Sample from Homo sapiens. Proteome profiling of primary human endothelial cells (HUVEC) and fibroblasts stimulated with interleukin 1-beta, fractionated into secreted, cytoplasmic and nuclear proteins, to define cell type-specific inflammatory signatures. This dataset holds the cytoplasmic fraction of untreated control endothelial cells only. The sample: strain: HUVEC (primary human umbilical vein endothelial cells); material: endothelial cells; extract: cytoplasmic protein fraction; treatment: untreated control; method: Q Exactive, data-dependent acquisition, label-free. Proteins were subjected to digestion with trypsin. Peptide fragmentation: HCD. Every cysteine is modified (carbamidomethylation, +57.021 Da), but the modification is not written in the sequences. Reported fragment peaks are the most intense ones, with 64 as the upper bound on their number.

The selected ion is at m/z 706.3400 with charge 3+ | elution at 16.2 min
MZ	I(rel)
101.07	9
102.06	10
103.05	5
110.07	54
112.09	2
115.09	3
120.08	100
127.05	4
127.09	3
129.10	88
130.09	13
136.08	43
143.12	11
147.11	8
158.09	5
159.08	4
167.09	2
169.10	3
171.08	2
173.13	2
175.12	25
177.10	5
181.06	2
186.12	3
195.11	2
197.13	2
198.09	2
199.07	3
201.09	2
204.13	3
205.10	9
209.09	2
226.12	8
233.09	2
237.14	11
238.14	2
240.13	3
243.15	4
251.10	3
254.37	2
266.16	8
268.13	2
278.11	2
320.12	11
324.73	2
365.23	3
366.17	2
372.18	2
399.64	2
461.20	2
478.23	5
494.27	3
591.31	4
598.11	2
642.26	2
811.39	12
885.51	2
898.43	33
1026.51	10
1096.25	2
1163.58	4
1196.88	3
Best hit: FGDYNKEVHKSGYLSSER with an M+1 precursor
Probability correct: 0.75
Close rivals: FGDYN[Deamidated]KEVHKSGYLSSER - 0.15
A deamidated peptide is hard to tell from a heavier isotope of the unmodified one.
Source protein: Ezrin (EZR, P15311)
Location: 134-151
Organism: Homo sapiens
Measured neutral mass: 2115.998 Da (M+1 peak)
Ions assigned for the first candidate:
| m/z | ion |
|---|---|
| 120.08 | imm(F) |
| 110.07 | imm(H) |
| 136.08 | imm(Y) |
| 898.43 | y8+ |
| 175.12 | y1+ |
| 811.39 | y7+ |
| 320.12 | b3+ |
| 237.14 | internal VH |
| 1026.51 | y9+ |
| 102.06 | imm(E) |
| 205.10 | b2+ |
| 266.16 | internal HK |
| 158.09 | y1-NH3+ |
| 478.23 | y4+ |
| 177.10 | a2+ |
| 591.31 | y5+ |
| 1163.58 | y10+ |
| 243.15 | internal NK |
| 494.27 | internal KEVH |
| 365.23 | internal VHK |
| 112.09 | imm(R-NH3) |
| 278.11 | internal YN |
| 461.20 | y4-NH3+ |